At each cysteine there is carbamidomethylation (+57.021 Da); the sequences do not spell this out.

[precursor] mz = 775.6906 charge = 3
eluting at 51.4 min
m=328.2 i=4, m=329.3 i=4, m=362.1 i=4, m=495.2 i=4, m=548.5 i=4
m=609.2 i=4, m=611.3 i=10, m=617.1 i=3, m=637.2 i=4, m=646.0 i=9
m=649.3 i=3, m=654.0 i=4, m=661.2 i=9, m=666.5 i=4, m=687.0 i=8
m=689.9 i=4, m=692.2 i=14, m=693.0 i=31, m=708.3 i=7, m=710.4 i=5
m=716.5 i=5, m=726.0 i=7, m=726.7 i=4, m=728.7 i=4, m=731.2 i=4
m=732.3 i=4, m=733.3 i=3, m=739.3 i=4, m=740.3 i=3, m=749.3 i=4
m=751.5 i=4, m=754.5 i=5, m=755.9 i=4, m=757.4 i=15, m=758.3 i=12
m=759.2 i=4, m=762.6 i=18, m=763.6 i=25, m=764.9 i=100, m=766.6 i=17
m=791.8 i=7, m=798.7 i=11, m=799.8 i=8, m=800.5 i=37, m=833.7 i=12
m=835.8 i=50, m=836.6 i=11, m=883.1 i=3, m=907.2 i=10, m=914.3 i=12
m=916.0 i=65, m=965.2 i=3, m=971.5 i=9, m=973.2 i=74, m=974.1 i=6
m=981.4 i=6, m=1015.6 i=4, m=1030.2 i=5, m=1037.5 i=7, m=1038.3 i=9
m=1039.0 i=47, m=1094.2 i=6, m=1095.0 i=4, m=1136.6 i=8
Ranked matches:
  FTMDCAAPTIHVYEQHENR[+6.0201]: 99%
Modified residues: a heavy SILAC label on R19
Elemental formula: C93[13C]6H147N29O32S2
Matched intensity: 56%
Bond coverage: 11 of 18
Precursor neutral mass: 2324.050 Da
Matched peaks: 362.1 b3-H2O+ | 495.2 b4+ | 609.2 y9++ | 611.3 y15+++ | 637.2 b5-H2O+ | 693.0 y17+++ | 716.5 y11++ | 754.5 b13++ | 764.9 y12++ | 800.5 y13++ | 835.8 y14++ | 883.1 b15++ | 916.0 y15++ | 973.2 y16++ | 981.4 y7+ | 1039.0 y17++

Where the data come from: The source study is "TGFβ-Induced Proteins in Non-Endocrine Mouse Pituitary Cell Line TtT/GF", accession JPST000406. Sample from Mus musculus. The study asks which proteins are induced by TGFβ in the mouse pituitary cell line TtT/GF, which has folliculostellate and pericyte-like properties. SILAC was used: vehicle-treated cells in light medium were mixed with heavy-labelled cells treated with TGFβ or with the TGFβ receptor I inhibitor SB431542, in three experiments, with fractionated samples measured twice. For digestion, trypsin was used. Recorded on LTQ Orbitrap. The fragment scans are low resolution (about ±0.5 m/z).